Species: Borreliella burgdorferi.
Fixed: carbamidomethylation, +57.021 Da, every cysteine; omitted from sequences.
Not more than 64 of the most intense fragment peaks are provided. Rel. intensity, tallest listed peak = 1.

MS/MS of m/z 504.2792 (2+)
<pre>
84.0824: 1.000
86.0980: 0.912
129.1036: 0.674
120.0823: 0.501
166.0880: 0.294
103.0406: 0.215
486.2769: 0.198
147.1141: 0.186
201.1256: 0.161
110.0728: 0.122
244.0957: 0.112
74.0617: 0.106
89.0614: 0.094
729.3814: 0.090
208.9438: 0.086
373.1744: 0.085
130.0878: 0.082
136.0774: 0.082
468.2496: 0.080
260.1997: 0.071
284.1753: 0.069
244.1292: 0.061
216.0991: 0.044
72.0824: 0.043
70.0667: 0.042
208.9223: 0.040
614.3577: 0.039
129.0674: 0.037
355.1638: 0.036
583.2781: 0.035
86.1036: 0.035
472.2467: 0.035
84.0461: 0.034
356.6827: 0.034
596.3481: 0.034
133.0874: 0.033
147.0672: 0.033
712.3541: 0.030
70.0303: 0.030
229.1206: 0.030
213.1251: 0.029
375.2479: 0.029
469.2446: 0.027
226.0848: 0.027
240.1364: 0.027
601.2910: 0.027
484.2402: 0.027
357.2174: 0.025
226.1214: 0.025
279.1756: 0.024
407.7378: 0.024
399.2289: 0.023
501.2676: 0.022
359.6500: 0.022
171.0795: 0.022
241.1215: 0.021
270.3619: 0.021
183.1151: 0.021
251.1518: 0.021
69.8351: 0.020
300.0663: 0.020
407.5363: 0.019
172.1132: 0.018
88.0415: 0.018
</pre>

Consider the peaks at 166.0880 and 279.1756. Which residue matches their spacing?
Spacing 113.0876 -> leucine or isoleucine (L/I), residue mass 113.0841.

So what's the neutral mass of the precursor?
1006.544 Da, the result of (m/z minus 1.00728) times 2.

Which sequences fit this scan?
- SIREN[Deamidated]KIF - 98%

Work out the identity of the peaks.
84.0824 immonium K-NH3; 86.0980 immonium L/I; 120.0823 immonium F; 166.0880 y1; 486.2769 b4; 201.1256 b2; 729.3814 b6; 373.1744 internal EN[Deamidated]K; 468.2496 b4-H2O; 355.1638 internal EN[Deamidated]K-H2O; 583.2781 b5-H2O; 84.0461 immonium E-H2O; 356.6827 b6-NH3²⁺; 712.3541 b6-NH3; 469.2446 b4-NH3; 601.2910 b5; 357.2174 b3; 279.1756 y2; 183.1151 b2-H2O

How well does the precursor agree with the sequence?
The m/z should be 504.2796 in theory, so the error is -0.9 ppm.

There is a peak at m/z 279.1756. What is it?
m/z 279.1756 = y2; the last 2 residues (IF), charge 1+.

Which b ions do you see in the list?
b2, b3, b4, b5 and b6.

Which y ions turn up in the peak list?
y1 and y2.